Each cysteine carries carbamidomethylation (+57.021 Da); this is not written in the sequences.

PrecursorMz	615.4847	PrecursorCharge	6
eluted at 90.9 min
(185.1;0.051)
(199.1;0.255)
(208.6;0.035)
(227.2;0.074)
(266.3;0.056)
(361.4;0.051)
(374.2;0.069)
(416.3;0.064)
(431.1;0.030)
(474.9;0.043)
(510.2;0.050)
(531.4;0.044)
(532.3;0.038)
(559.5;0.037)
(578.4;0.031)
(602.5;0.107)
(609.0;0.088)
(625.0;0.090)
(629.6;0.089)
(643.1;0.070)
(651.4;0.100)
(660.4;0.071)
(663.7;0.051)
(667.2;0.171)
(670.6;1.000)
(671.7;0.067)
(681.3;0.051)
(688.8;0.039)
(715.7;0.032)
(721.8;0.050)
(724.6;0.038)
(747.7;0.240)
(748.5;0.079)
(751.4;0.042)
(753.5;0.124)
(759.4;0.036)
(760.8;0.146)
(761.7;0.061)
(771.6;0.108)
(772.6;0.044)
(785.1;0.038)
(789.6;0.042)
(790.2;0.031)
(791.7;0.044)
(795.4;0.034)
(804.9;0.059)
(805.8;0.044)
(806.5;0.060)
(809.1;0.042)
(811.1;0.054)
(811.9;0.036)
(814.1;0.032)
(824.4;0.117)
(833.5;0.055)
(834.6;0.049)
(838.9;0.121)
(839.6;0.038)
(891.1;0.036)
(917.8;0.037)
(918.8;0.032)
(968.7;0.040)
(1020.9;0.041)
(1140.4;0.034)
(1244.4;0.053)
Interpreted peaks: a2 = 199.1, y6 = 747.7, y20+++ = 760.8, y16+++ = 602.5, y6 isotope = 748.5, b2 = 227.2, y5 = 660.4, y3 = 416.3, y4 = 531.4
Top candidate: LLDPPLHEFLPHTDEEIREVMSATGISEDKIR
Certainty: 90%
Molecular formula: C162H259N43O53S
Precursor mass error: +0.8 ppm
Explained intensity: 21%
Bond coverage: 7 of 31

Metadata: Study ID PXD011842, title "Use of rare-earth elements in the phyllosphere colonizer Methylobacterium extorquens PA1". The specimen is from Methylorubrum extorquens PA1. Conditions of this sample: strain: PA1; material: bacterial cells. enzyme=trypsin. Instrument = Orbitrap Fusion; fragmentation = HCD. MS2 resolution: low (0.5 m/z tolerance).